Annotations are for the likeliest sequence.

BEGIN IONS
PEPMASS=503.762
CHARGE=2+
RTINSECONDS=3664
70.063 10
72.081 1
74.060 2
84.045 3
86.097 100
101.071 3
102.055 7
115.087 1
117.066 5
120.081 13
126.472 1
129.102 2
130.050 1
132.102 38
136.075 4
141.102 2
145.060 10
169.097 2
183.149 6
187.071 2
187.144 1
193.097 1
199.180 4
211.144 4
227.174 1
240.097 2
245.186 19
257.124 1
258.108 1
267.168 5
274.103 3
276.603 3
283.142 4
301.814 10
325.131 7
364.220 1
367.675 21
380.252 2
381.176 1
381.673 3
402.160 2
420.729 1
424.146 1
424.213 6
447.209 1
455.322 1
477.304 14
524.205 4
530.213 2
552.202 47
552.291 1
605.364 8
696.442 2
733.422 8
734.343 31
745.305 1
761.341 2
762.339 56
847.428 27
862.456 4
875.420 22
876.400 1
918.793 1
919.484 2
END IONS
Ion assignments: no assignments
Assignment: unknown
Precursor neutral mass: 1005.509 Da

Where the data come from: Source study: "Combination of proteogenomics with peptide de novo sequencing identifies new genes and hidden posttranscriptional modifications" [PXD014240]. Sample organism: Sordaria macrospora. Experimental condition: strain: R19027 (wild type); genotype: wild type; genome: PRJNA391581; material: mycelium; time: 7 days; medium: BMM liquid medium; method: trypsin digestion, pH 8. Digestion enzyme: trypsin.